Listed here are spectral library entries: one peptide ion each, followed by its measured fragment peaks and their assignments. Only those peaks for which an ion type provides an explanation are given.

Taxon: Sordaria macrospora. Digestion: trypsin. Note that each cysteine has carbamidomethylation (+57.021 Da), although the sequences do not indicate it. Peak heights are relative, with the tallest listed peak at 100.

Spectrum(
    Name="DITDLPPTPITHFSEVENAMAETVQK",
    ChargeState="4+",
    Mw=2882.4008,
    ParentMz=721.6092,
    productMz=[201.087, 201.123, 217.082, 229.118, 257.161, 258.144, 275.171, 296.161, 312.156, 330.166, 374.238, 427.176, 445.194, 475.290, 530.283, 540.271, 558.277, 604.325, 675.367, 806.408, 877.451, 991.492, 1120.534, 1435.681, 2030.959, 2309.113, 2326.112],
    i=[6, 100, 16, 54, 8, 13, 15, 11, 6, 20, 7, 13, 57, 23, 13, 11, 17, 36, 83, 66, 15, 16, 13, 4, 11, 23, 10],
    annotation=["int. AE", "a2", "int. TD", "b2", "y2-H2O", "y2-NH3", "y2", "int. PPT", "b3-H2O", "b3", "y3", "b4-H2O", "b4", "y4", "a5", "b5-H2O", "b5", "y5", "y6", "y7", "y8", "y9", "y10", "y13", "y18", "y21-NH3", "y21"]
)
Conf.: secure, 99%

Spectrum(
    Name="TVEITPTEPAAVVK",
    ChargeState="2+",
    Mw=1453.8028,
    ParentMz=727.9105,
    productMz=[129.102, 147.113, 173.129, 197.128, 199.107, 201.123, 215.139, 225.124, 229.117, 240.133, 243.135, 246.181, 310.138, 312.154, 326.170, 328.151, 330.166, 339.202, 344.181, 345.249, 415.255, 416.287, 429.196, 438.273, 443.250, 456.265, 506.786, 526.284, 544.297, 567.275, 584.376, 713.413, 814.469, 893.504, 911.520, 994.553, 1012.561, 1125.659, 1254.684],
    i=[2, 2, 49, 5, 2, 41, 15, 2, 4, 3, 5, 3, 3, 4, 13, 4, 47, 8, 6, 2, 4, 3, 1, 5, 8, 5, 3, 4, 6, 6, 28, 5, 9, 4, 100, 2, 51, 15, 15],
    annotation=["y1-H2O", "y1", "a2", "int. IT-H2O", "int. TP", "b2", "int. IT", "int. EI-H2O", "int. VE", "int. PAA", "int. EI", "y2", "int. PTE-H2O", "b3-H2O", "int. EIT-H2O", "int. PTE", "b3", "int. PAAV", "int. EIT", "y3", "a4", "y4", "int. TPTE", "int. PAAVV", "b4", "y9++", "y10++", "b5-H2O", "b5", "int. PTEPAA", "y6", "y7", "y8", "y9-H2O", "y9", "y10-H2O", "y10", "y11", "y12"]
)
Conf.: secure, 99%

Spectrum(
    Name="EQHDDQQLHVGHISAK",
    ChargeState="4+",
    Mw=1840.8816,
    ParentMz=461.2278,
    productMz=[129.102, 130.086, 147.113, 218.149, 223.156, 237.134, 240.098, 241.082, 251.151, 253.094, 258.108, 278.165, 283.496, 294.156, 305.182, 356.211, 368.121, 377.154, 418.267, 431.213, 481.285, 492.183, 496.179, 557.238, 607.209, 612.350, 625.221, 635.282, 711.417, 735.271, 848.477, 863.332, 976.407, 1072.590, 1200.651, 1406.625, 1584.783],
    i=[51, 41, 51, 28, 8, 17, 23, 9, 23, 11, 8, 10, 8, 14, 88, 9, 20, 21, 41, 10, 18, 22, 9, 15, 67, 64, 13, 17, 54, 33, 100, 22, 10, 26, 32, 33, 64],
    annotation=["y1-H2O", "y1-NH3", "y1", "y2", "int. LH-CO", "int. HV", "b2-H2O", "b2-NH3", "int. LH", "int. HD", "b2", "y5++", "y8+++", "int. HVG", "y3", "y7++", "int. HDD", "b3-H2O", "y4", "int. HVGH", "y9++", "b4-H2O", "int. QHDD", "b9-H2O++", "b5-H2O", "y6", "b5", "b11-H2O++", "y7", "b6-H2O", "y8", "b7-H2O", "b8-H2O", "y10-NH3", "y11-NH3", "b12-H2O", "y14"]
)
Conf.: secure, 99%

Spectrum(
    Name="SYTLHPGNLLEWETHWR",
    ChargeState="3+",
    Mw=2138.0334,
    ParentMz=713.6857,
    productMz=[159.092, 175.119, 223.108, 235.119, 251.103, 251.149, 269.124, 334.140, 352.150, 352.198, 361.198, 382.208, 447.225, 498.257, 574.299, 584.279, 599.305, 602.293, 624.336, 710.338, 728.347, 769.380, 828.907, 870.411, 897.404, 914.427, 955.499, 965.475, 983.494, 1025.456, 1043.470, 1096.581, 1156.552, 1225.624, 1269.633, 1440.702, 1537.764, 1674.811],
    i=[28, 12, 53, 9, 17, 6, 12, 17, 13, 10, 22, 11, 6, 23, 19, 5, 55, 25, 7, 7, 49, 17, 8, 36, 19, 100, 21, 5, 64, 29, 88, 16, 26, 29, 5, 4, 10, 14],
    annotation=["W immonium", "y1", "a2", "int. HP", "b2", "int. LH", "int. PGN", "b3-H2O", "b3", "int. TLH", "y2", "int. PGNL", "b4-H2O", "y3", "a5", "b5-H2O", "y4", "b5", "int. PGNLLE", "y5-H2O", "y5", "y12++", "y13-H2O++", "b8", "y6-NH3", "y6", "a9", "b9-H2O", "b9", "y7-H2O", "y7", "b10", "y8", "b11", "y9", "y11", "y12", "y13"]
)
Conf.: secure, 99%

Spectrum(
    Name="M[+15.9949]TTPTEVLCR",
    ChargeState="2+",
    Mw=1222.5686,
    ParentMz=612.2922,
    productMz=[86.097, 102.055, 175.119, 181.097, 185.092, 199.107, 221.094, 231.079, 249.090, 332.126, 335.148, 350.138, 437.725, 448.232, 479.245, 488.250, 538.771, 547.299, 580.294, 676.347, 777.390, 856.431, 874.444, 975.488, 1076.534],
    i=[16, 2, 10, 5, 9, 3, 6, 11, 44, 7, 4, 5, 14, 8, 8, 4, 2, 12, 8, 10, 10, 3, 100, 19, 5],
    annotation=["L/I immonium", "E immonium", "y1", "int. TP-H2O", "b2-CH4SO", "int. TP", "a2", "b2-H2O", "b2", "b3-H2O", "y2", "b3", "y7++", "y3", "y8-H2O++", "y8++", "y9++", "y4", "precursor-CH4SO++", "y5", "y6", "y7-H2O", "y7", "y8", "y9"]
)
Conf.: secure, 99%